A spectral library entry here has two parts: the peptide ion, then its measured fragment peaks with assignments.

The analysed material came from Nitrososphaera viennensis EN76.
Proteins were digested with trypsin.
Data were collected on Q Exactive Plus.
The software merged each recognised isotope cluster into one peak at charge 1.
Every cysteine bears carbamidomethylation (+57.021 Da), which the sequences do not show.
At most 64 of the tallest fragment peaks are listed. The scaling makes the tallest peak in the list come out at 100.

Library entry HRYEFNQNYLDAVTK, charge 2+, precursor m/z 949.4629
140.94=2
147.11=12 (y1)
223.01=2
230.15=7 (y2-18)
240.13=2
248.16=43 (y2)
277.24=2
294.17=5 (b2)
300.15=4
347.23=12 (y3)
418.27=28 (y4)
533.29=16 (y5)
545.25=5 (b8(2+))
586.27=3 (b4)
657.71=3
732.83=3
826.39=8
848.41=3
1220.31=3
1252.55=11 (b9)
1365.64=10 (b10)
1480.66=100 (b11)
1551.69=39 (b12)
1622.79=5
1623.77=5
1624.74=4
1650.75=19 (b13)
1880.91=7
1898.93=93
How sure: high, 99%

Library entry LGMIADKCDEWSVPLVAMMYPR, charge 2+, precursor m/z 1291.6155
205.67=1
226.12=1
244.13=1 (DK internal)
253.11=2
257.13=2
272.17=5 (y2)
302.15=12 (b3)
315.17=1 (ADK internal)
330.06=1
336.22=1
373.19=2 (WSV internal)
387.24=2
435.23=5 (y3)
640.03=2
697.31=5 (y5)
729.40=5 (b7)
768.35=15 (y6)
769.37=2
825.67=2
867.43=4 (y7)
889.42=3 (b8)
1004.46=4 (b9)
1077.56=100 (y9)
1133.50=4 (b10)
1176.62=4 (y10)
1263.66=27 (y11)
1320.61=2
1449.72=13 (y12)
1505.69=6 (b13)
1506.66=2
1507.72=2
1578.80=4 (y13)
1579.79=6 (y13+i)
1693.81=7 (y14)
1853.84=12 (y15)
1854.87=15
1981.94=2 (y16)
1982.92=2
2096.94=2 (y17)
2168.99=7
2181.20=2
2582.24=41
How sure: high, 98%

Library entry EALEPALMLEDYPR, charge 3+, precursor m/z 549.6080
129.10=41
136.08=12 (Y immonium)
140.19=4
141.10=5 (PA-28 internal)
143.12=39
144.05=38
169.10=26 (PA internal)
173.09=4 (a2)
175.12=20 (y1)
183.15=6
201.09=16 (b2)
210.03=11
211.14=7
215.14=8 (LE-28 internal)
217.14=30 (LM-28 internal)
223.43=6
223.49=4
243.13=20 (LE internal)
245.13=4 (LM internal)
255.14=21 (y2-17)
272.17=15 (y2)
282.18=34 (PAL internal)
291.16=4
296.16=7 (b3-18)
385.22=7
394.73=4
411.22=5 (ALEP internal)
413.22=5 (PALM internal)
435.24=90 (y3)
443.21=7 (b4)
593.30=13 (b6-18)
611.30=5 (b6)
679.30=100 (y5)
725.39=9
792.39=81 (y6)
890.77=5
923.43=32 (y7)
954.78=5
How sure: high, 99%

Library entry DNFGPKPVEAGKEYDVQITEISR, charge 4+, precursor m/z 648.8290
183.15=2
185.06=3
186.12=3 (GK internal)
197.13=7 (PV internal)
202.08=2 (a2)
203.10=3 (TE-28 internal)
212.07=3 (b2-18)
213.05=3 (b2-17)
215.14=3 (IT internal)
226.15=9 (PK internal)
230.08=18 (b2)
231.10=7 (TE internal)
245.12=4 (y2-17)
262.15=9 (y2)
272.17=2
283.18=5 (GPK internal)
303.17=3 (y5(2+))
326.17=3 (PVE internal)
375.23=28 (y3)
377.15=3 (b3)
390.13=2
417.14=2 (b4-17)
434.16=3 (b4)
479.30=2
486.27=3 (y4-18)
504.28=33 (y4)
561.30=3
580.33=3
587.31=3 (y5-18)
593.26=2
605.33=100 (y5)
636.32=2
664.29=2
679.39=8
692.32=2
700.40=3 (y6-18)
718.41=57 (y6)
763.37=3
767.88=2
826.45=6
828.45=4 (y7-18)
829.44=8 (y7-17)
846.47=8 (y7)
855.44=7 (b8)
892.40=2
967.48=4
984.48=8 (b9)
1055.52=7 (b10)
1112.54=6 (b11)
1129.57=7
1351.67=3 (b13-18)
1369.68=7 (b13)
1370.70=2
1411.68=4
1532.73=9 (b14)
1621.82=5
1629.75=7 (b15-18)
1647.77=49 (b15)
1718.83=5 (a16)
1746.83=15 (b16)
1757.81=2
1763.86=4
1857.88=4 (b17-17)
1874.89=9 (b17)
How sure: high, 99%

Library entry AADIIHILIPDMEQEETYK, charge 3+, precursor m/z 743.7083
158.06=1
175.12=1
185.09=12 (PD-28 internal)
197.13=1
213.09=43 (PD internal)
223.16=2 (IH-28 internal)
223.43=2
240.10=1 (b3-18)
251.15=8 (IH internal)
258.11=10 (b3)
261.09=2 (ME internal)
310.18=10 (y2)
344.13=10 (PDM internal)
364.24=11 (IIH internal)
371.19=4 (b4)
397.59=1
410.25=3
411.23=12 (y3)
424.26=2 (b8(2+))
445.18=3
455.16=2
473.17=12 (PDME internal)
477.32=10 (IIHI internal)
484.27=2 (b5)
540.27=8 (y4)
590.40=4
592.35=3
593.35=9 (a6)
601.23=4 (PDMEQ internal)
621.34=41 (b6)
669.31=14 (y5)
705.42=3
706.43=7 (a7)
730.27=3 (PDMEQE internal)
734.42=73 (b7)
776.47=2
779.35=2 (y6-18)
780.34=8 (y6-17)
797.37=24 (y6)
847.50=100 (b8)
908.39=3 (y7-18)
926.41=23 (y7)
932.59=2
960.59=48 (b9)
1050.54=2
1057.45=27 (y8)
1172.46=22
1173.49=7
1251.53=3
1269.53=97 (y10)
1574.27=2
2116.67=2
2260.21=2
How sure: high, 99%